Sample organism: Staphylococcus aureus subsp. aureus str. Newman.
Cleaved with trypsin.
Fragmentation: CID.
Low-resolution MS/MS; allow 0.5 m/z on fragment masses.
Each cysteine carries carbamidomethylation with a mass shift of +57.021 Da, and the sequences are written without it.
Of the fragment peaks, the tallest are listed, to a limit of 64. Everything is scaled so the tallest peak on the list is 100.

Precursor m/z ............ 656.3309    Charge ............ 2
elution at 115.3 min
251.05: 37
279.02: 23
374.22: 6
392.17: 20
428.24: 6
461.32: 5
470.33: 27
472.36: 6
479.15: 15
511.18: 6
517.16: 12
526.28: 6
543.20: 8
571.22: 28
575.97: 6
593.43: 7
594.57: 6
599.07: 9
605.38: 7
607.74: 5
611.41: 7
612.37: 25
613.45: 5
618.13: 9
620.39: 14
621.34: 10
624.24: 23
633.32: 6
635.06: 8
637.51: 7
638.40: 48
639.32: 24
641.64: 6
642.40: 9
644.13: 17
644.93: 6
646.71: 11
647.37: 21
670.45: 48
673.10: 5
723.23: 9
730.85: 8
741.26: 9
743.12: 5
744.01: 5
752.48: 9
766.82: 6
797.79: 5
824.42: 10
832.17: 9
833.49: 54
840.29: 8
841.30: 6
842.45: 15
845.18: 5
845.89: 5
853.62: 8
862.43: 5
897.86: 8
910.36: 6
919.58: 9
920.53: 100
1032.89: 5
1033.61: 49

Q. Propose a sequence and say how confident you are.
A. DYLSYVTSLDK(+8.01)
Match confidence: high
Competing matches: nothing close

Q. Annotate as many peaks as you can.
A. 920.53 y8; 833.49 y7; 1033.61 y9; 670.45 y6; 251.05 a2; 571.22 y5; 470.33 y4; 279.02 b2; 624.24 b5-18; 647.37 p-18^2; 392.17 b3; 842.45 b7; 479.15 b4; 824.42 b7-18; 642.40 b5; 599.07 y10^2; 741.26 b6; 374.22 b3-18; 461.32 b4-18

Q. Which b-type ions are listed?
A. b2, b3, b4, b5, b6 and b7.

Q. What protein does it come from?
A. Staphopain A (sspP, P81297), residues 59 to 69 (not unique: other genes encoding it, 6).